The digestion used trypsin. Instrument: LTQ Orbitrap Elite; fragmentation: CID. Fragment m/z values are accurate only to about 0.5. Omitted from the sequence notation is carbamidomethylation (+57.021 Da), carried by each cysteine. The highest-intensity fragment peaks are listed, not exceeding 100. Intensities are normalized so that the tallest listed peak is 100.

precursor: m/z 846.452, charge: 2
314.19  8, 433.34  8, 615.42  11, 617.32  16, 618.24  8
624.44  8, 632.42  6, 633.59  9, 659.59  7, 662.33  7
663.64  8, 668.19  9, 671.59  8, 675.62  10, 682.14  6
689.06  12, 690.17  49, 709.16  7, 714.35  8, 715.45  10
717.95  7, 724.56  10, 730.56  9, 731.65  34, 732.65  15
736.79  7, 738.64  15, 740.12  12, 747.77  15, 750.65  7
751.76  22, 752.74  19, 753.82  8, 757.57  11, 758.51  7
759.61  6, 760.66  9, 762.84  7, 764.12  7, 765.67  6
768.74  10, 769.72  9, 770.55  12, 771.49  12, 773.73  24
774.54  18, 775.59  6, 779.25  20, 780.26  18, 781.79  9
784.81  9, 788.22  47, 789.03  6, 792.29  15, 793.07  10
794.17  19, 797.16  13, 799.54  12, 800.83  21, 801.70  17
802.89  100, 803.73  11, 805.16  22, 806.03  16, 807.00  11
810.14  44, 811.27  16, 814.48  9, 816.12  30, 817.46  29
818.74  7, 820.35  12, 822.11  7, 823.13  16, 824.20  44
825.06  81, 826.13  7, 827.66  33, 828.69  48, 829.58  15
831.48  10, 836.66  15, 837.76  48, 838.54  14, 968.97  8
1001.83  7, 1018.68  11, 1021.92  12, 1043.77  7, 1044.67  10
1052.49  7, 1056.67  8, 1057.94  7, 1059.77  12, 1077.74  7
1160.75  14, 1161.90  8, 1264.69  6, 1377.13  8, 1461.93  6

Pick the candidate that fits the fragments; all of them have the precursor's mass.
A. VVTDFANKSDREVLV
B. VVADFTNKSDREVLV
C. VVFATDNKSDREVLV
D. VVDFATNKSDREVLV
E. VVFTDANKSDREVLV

D, VVDFATNKSDREVLV.

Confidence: firm, 99%
Peaks accounted for: 615.42 y_5, 730.56 y_6, 817.46 y_7, 1059.77 y_9, 1160.75 y_10, 690.17 y_12++, 797.16 y_14++, 314.19 b_3, 1077.74 b_10, 1461.93 b_13, 731.65 b_13++, 433.34 a_4, 788.22 b_14++ or y_14-H2O++, 837.76 precursor-H2O++, 1161.90 y_10 isotope